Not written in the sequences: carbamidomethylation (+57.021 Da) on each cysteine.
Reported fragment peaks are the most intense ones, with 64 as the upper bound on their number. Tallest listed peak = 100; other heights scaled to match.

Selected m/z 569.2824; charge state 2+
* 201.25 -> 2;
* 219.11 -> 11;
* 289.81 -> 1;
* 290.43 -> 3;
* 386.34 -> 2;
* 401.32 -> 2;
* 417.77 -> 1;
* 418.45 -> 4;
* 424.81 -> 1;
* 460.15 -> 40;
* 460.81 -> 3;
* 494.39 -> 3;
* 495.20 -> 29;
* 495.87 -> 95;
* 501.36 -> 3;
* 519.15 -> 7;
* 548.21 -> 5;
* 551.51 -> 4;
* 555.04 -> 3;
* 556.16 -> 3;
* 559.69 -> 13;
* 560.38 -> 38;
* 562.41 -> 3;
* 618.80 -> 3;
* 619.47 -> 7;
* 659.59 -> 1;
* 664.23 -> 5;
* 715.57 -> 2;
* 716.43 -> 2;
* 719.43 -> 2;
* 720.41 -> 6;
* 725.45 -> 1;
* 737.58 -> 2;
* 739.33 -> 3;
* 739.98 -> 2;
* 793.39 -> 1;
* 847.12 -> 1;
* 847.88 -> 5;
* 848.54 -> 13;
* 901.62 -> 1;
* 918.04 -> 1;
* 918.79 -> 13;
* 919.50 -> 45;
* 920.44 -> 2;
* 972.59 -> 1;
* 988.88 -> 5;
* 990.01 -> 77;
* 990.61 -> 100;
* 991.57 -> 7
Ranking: {"VPGFFATQAAE": 0.99}
Modified residues: none
Elemental formula: C53H76N12O16
Calculated monoisotopic mass: 1136.5502 Da
Precursor error: +0.0 ppm
Matched intensity: 43%
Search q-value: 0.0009
Source protein: UPF0367 protein SYNPCC7002_A0153 (SYNPCC7002_A0153, B1XM20)
Residues: 80-90
Neutral mass: 1136.550 Da
Peaks accounted for: y2+ at 219.11, y4+ at 418.45, y5+ at 519.15, b4+ at 401.32, b5+ at 548.21, b6+ at 619.47, b8+ at 848.54, b9+ at 919.50, b10+ at 990.61, y2-H2O+ at 201.25, y5-H2O+ at 501.36, y7-H2O+ at 719.43, p-H2O++ at 560.38, b9+ M+1 at 920.44, b10+ M+1 at 991.57

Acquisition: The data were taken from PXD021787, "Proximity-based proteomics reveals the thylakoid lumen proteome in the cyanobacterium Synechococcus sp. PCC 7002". The study covers Synechococcus sp. and Picosynechococcus sp. PCC 7002. APEX2 proximity labelling was used to map the thylakoid lumen proteome of the cyanobacterium Synechococcus sp. PCC 7002. Biotinylated proteins from cells expressing lumen-targeted PsbU-APEX2 were compared with those from cells expressing cytoplasmic GFP-APEX2 (two independent samples each) by label-free proteomics. Experimental condition: strain: PCC 7002; material: cells; medium: A+ medium, 37 °C, continuous light; treatment: biotin-phenol 2.5 mM 30 min then H2O2 10 mM 1 min (APEX2 labelling); extract: streptavidin enrichment of biotinylated proteins, on-bead trypsin digest. The protease used was trypsin. The peptides were measured on Q Exactive HF-X. Fragment m/z values are accurate only to about 0.5.